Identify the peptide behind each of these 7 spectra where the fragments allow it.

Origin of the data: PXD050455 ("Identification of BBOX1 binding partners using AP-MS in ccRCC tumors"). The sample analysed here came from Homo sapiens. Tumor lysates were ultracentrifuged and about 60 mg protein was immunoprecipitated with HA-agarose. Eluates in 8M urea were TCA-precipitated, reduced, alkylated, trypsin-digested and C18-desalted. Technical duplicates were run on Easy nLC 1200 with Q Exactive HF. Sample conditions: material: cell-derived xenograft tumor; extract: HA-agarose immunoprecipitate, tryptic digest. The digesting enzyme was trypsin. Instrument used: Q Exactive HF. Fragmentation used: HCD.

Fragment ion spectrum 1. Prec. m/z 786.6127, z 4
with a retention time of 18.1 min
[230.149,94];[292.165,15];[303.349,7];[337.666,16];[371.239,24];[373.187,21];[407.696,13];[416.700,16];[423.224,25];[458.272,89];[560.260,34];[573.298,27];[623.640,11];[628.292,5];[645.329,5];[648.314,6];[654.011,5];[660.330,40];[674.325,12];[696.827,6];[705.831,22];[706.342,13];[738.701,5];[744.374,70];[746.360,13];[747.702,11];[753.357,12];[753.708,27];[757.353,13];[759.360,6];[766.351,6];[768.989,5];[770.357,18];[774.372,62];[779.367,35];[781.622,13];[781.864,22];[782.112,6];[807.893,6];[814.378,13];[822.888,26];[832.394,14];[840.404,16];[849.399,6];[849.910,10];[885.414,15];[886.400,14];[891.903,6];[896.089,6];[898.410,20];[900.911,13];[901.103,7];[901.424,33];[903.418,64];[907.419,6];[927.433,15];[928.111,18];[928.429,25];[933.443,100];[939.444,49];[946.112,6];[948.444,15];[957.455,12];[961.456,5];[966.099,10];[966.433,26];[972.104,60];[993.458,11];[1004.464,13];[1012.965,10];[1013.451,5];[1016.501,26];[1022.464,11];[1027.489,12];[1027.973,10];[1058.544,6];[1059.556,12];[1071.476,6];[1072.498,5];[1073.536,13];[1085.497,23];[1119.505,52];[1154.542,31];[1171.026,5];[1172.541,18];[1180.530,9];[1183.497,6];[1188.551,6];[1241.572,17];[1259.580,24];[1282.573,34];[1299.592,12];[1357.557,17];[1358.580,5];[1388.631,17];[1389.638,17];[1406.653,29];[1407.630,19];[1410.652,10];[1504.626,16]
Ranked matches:
- TKPPLDHNASATDYKFSSS[Phospho]IENSDSPVR: moderate, 75%
- TKPPLDHNASATDYKFSS[Phospho]SIENSDSPVR: very weak, 15%
- TKPPLDHNASATDYKFS[Phospho]SSIENSDSPVR: very weak, 5%
Assignments for the first candidate: 230.149 -> b2, 371.239 -> y3, 423.224 -> internal-PPLD, 458.272 -> y4, 573.298 -> y5, 660.330 -> y6, 674.325 -> internal-PPLDHN, 757.353 -> y7-NH3, 774.372 -> y7, 782.112 -> parent-H2O++++, 903.418 -> y8, 957.455 -> y17-H3PO4++, 972.104 -> y26+++, 1016.501 -> y9, 1183.497 -> y10, 1259.580 -> y12-H3PO4, 1357.557 -> y12, 1406.653 -> y13-H3PO4, 1504.626 -> y13

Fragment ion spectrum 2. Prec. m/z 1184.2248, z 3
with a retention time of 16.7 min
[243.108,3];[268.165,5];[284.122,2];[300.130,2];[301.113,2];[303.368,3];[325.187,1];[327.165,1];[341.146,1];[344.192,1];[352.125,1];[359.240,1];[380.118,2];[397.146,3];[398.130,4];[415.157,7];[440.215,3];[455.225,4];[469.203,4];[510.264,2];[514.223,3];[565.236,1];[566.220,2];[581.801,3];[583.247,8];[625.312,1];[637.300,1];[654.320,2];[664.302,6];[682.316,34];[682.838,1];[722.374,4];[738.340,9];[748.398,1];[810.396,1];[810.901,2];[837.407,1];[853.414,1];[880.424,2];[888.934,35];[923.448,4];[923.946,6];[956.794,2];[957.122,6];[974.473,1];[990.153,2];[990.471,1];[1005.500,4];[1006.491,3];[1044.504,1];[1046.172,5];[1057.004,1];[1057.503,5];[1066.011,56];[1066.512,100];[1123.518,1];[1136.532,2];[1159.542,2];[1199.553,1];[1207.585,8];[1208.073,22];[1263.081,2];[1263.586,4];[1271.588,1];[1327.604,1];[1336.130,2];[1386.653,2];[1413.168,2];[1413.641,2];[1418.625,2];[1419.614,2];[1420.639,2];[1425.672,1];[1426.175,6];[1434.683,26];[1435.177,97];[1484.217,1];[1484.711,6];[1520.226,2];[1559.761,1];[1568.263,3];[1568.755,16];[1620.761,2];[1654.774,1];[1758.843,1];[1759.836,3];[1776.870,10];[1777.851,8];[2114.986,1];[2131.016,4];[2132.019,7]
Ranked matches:
- GGQGDPAVPTQQPADPSTPEQQN[Deamidated]SPSGSEQFVRR: moderate, 80%
- GGQGDPAVPTQQPADPSTPEQQ[Deamidated]NSPSGSEQFVRR: very weak, 5%
- GGQGDPAVPTQQPADPSTPEQ[Deamidated]QNSPSGSEQFVRR: very weak, 5%
Assignments for the first candidate: 243.108 -> b3, 268.165 -> internal-PAV, 300.130 -> b4, 301.113 -> internal-QGD, 327.165 -> internal-PTQ, 341.146 -> internal-GDPA, 397.146 -> b5-H2O, 398.130 -> b5-NH3, 415.157 -> b5, 455.225 -> internal-PTQQ, 565.236 -> b7-H2O, 566.220 -> b7-NH3, 581.801 -> y10++, 583.247 -> b7, 625.312 -> y11++, 654.320 -> a8, 664.302 -> b8-H2O, 682.316 -> b8, 682.838 -> y12++, 738.340 -> y13-NH3++, 810.901 -> y14++, 880.424 -> b10, 923.946 -> y16++, 974.473 -> y17++, 990.471 -> b11-H2O, 1057.503 -> y19-H2O++, 1066.512 -> y19++, 1136.532 -> b12, 1159.542 -> y21++, 1199.553 -> y22-NH3++, 1208.073 -> y22++, 1263.081 -> y23-H2O++, 1263.586 -> y23-NH3++, 1327.604 -> y24-NH3++, 1336.130 -> y24++, 1386.653 -> y25++, 1426.175 -> y26-H2O++, 1435.177 -> y26++, 1484.711 -> y27++, 1520.226 -> y28++, 1559.761 -> y29-H2O++, 1568.755 -> y29++, 1620.761 -> y14, 1654.774 -> y31++, 2114.986 -> y19-NH3, 2132.019 -> y19

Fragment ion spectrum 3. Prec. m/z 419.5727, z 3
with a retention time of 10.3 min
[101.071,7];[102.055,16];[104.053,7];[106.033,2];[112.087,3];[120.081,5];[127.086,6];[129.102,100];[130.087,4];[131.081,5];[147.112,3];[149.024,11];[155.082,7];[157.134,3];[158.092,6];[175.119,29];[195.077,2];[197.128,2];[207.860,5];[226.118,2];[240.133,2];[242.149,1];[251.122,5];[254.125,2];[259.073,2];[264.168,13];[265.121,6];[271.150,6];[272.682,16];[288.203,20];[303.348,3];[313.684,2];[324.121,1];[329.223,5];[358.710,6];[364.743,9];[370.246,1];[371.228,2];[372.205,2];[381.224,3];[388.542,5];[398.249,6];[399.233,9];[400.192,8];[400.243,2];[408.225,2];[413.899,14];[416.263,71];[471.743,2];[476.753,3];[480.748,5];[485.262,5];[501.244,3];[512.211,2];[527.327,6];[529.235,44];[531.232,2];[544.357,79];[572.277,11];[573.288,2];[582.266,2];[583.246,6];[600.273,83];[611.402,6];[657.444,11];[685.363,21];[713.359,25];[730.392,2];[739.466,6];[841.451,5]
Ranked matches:
- [Carbamidomethyl]-GREEAIKQLR: moderate, 75%
Assignments: 101.071 -> imm Q, 102.055 -> imm E, 112.087 -> imm R-NH3, 158.092 -> y1-NH3, 175.119 -> y1, 242.149 -> internal-QL, 254.125 -> b2-NH3, 264.168 -> y4-NH3++, 265.121 -> b4++, 271.150 -> b2, 272.682 -> y4++, 288.203 -> y2, 329.223 -> y5++, 364.743 -> y6++, 370.246 -> internal-IKQ, 372.205 -> a3, 398.249 -> y3-H2O, 399.233 -> y3-NH3, 400.192 -> b3, 413.899 -> parent-NH3+++, 416.263 -> y3, 476.753 -> b8-NH3++, 485.262 -> b8++, 501.244 -> a4, 512.211 -> b4-NH3, 527.327 -> y4-NH3, 529.235 -> b4, 544.357 -> y4, 572.277 -> a5, 582.266 -> b5-H2O, 583.246 -> b5-NH3, 600.273 -> b5, 657.444 -> y5, 685.363 -> a6, 713.359 -> b6, 841.451 -> b7

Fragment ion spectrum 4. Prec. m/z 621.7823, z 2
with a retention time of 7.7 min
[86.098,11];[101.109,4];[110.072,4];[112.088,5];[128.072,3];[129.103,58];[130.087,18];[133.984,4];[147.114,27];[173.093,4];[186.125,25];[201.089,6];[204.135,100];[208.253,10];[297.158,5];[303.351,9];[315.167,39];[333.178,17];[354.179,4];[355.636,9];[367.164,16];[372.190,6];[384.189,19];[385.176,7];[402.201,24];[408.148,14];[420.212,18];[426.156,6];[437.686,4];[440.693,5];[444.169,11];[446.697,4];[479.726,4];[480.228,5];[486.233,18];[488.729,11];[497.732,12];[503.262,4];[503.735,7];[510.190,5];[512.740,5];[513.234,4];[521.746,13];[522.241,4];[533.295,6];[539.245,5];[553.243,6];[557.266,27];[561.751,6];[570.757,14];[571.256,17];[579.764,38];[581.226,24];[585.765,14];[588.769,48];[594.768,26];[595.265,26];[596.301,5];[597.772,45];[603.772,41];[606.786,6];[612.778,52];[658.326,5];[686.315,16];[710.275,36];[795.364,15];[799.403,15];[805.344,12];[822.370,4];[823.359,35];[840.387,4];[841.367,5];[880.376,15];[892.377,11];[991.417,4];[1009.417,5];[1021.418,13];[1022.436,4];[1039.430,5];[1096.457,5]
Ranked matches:
- AEERAELSEGK and an aluminium ion in place of three protons (+23.958 Da), position not fixed by the fragments: strong, 90%
Assignments: 86.098 -> imm L/I, 101.109 -> imm K, 112.088 -> imm R-NH3, 129.103 -> y1-H2O, 130.087 -> y1-NH3, 147.114 -> y1, 173.093 -> a2, 186.125 -> y2-H2O, 201.089 -> b2, 204.135 -> y2, 315.167 -> y3-H2O, 333.178 -> y3, 355.636 -> b6++, 402.201 -> y4-H2O, 420.212 -> y4, 446.697 -> b8-H2O++, 486.233 -> b4, 510.190 -> internal-ERAE[Cation:Al], 512.740 -> y9-H2O++, 513.234 -> y9-NH3++, 521.746 -> y9++, 533.295 -> y5, 557.266 -> b5, 612.778 -> parent-H2O++, 710.275 -> b6, 795.364 -> a7, 805.344 -> b7-H2O, 823.359 -> b7, 892.377 -> b8-H2O, 1021.418 -> b9-H2O, 1039.430 -> b9, 1096.457 -> b10

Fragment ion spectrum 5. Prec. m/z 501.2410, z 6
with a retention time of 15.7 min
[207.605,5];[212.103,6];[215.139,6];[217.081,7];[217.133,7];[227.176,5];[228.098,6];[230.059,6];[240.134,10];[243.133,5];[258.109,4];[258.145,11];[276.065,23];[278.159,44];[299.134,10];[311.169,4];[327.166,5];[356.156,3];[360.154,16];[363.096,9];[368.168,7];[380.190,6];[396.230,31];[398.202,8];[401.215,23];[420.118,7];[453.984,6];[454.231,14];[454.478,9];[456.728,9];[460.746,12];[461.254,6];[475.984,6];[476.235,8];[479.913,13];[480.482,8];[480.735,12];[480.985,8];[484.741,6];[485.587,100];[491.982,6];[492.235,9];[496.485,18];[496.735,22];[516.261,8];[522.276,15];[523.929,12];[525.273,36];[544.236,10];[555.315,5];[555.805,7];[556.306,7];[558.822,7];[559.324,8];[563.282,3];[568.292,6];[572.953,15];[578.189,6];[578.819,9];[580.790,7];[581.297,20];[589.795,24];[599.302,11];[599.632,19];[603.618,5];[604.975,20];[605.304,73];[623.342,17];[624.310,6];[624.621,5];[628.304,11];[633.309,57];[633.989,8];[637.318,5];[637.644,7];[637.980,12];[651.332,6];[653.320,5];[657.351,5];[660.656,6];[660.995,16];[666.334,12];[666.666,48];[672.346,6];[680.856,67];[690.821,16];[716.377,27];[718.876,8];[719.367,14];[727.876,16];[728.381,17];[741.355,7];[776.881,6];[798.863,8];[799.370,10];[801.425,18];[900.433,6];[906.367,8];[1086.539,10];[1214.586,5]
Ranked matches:
- VASASAGSC[Carbamidomethyl]DVPSPFN[Deamidated]HRPGSHLDSHRR: very weak, 25%
- VASASAGSC[Carbamidomethyl]DVPSPFNHRPGSHLDSHRR selected as M+1: very weak, 15%
Assignments for the first candidate: 240.134 -> b3-H2O, 258.145 -> b3, 278.159 -> y4++, 311.169 -> b4-H2O, 360.154 -> internal-PFN[Deamidated], 363.096 -> internal-SC[Carbamidomethyl]D, 398.202 -> b5-H2O, 420.118 -> internal-GSC[Carbamidomethyl]D, 460.746 -> y7++, 485.587 -> y12+++, 523.929 -> y13+++, 555.315 -> y4, 572.953 -> y14+++, 581.297 -> y10++, 605.304 -> y15+++, 653.320 -> y5-NH3, 666.666 -> y17+++, 718.876 -> y12-H2O++, 719.367 -> y12-NH3++, 727.876 -> y12++, 728.381 -> y12++ M+1, 776.881 -> y13-NH3++, 906.367 -> b10

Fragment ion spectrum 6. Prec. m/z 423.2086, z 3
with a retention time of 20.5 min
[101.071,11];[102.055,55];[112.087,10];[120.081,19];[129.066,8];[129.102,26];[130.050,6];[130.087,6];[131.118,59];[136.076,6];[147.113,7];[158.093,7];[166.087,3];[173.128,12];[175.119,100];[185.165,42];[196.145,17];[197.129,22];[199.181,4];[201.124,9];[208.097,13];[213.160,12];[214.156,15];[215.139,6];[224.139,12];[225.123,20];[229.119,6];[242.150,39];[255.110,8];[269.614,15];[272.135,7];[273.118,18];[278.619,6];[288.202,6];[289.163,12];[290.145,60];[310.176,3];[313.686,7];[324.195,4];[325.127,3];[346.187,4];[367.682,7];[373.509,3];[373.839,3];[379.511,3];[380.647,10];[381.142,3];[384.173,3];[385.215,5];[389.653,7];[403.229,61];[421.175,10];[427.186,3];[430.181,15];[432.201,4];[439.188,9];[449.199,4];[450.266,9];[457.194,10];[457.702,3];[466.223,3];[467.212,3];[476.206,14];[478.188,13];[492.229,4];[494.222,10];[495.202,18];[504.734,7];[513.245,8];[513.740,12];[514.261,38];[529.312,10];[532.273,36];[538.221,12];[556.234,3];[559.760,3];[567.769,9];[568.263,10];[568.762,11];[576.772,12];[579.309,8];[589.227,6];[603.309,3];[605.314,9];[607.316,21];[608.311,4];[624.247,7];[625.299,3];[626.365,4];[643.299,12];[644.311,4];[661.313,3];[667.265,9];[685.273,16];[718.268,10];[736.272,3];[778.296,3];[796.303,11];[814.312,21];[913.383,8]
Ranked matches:
- IQLVEEELDR and an aluminium ion in place of three protons (+23.958 Da), position not fixed by the fragments: strong, 90%
Assignments: 101.071 -> imm Q, 102.055 -> imm E, 112.087 -> imm R-NH3, 158.093 -> y1-NH3, 175.119 -> y1, 214.156 -> a2, 224.139 -> b2-H2O, 225.123 -> b2-NH3, 242.150 -> b2, 269.614 -> y4-H2O++, 272.135 -> y2-H2O, 273.118 -> y2-NH3, 278.619 -> y4++, 290.145 -> y2, 385.215 -> y3-H2O, 403.229 -> y3, 457.194 -> y7++, 504.734 -> y8-H2O++, 513.740 -> y8++, 538.221 -> y4-H2O, 556.234 -> y4, 568.762 -> y9-H2O++, 667.265 -> y5-H2O, 685.273 -> y5, 796.303 -> y6-H2O, 814.312 -> y6, 913.383 -> y7

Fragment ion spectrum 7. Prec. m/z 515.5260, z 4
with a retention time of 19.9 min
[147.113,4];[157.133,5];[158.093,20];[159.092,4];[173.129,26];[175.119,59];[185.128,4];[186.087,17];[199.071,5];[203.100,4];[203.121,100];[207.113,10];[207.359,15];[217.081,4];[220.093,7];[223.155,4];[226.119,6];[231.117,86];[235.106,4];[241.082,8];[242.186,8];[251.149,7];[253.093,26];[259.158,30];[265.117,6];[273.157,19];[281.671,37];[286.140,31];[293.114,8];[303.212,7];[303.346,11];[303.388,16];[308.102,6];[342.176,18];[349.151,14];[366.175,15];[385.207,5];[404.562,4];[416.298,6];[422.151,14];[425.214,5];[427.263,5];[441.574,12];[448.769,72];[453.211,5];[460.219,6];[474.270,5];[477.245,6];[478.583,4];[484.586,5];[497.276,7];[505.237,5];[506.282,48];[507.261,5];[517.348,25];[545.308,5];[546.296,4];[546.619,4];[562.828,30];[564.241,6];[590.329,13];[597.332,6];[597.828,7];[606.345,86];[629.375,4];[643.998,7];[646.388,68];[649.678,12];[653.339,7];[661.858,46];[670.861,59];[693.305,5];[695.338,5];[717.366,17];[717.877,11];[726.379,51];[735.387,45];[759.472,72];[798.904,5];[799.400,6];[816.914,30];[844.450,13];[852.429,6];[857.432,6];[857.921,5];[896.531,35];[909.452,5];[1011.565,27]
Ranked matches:
- VK[Methyl]NAYEESLDHLETLKR: strong, 90%
PTMs: methylation on K2 | Chemical formula: C90H147N25O30 | Calculated monoisotopic mass: 2058.0746 Da | Error: +0.2 ppm | Stretches of unproven order: V1-K2
Assignments: 158.093 -> y1-NH3, 175.119 -> y1, 186.087 -> internal-NA, 199.071 -> internal-ES-H2O, 207.113 -> internal-AY-CO, 217.081 -> internal-ES, 223.155 -> internal-HL-CO, 235.106 -> internal-AY, 242.186 -> b2, 251.149 -> internal-HL, 253.093 -> internal-DH, 265.117 -> internal-YE-CO, 293.114 -> internal-YE, 303.212 -> y2, 349.151 -> internal-NAY, 366.175 -> internal-LDH, 404.562 -> y10+++, 416.298 -> y3, 427.263 -> b4, 448.769 -> y7++, 453.211 -> internal-SLDH, 497.276 -> y8-H2O++, 506.282 -> y8++, 517.348 -> y4, 562.828 -> y9++, 590.329 -> b5, 597.332 -> y10-H2O++, 597.828 -> y10-NH3++, 606.345 -> y10++, 646.388 -> y5, 661.858 -> y11-H2O++, 670.861 -> y11++, 726.379 -> y12-H2O++, 735.387 -> y12++, 759.472 -> y6, 816.914 -> y13++, 852.429 -> y14++, 896.531 -> y7, 909.452 -> y15++, 1011.565 -> y8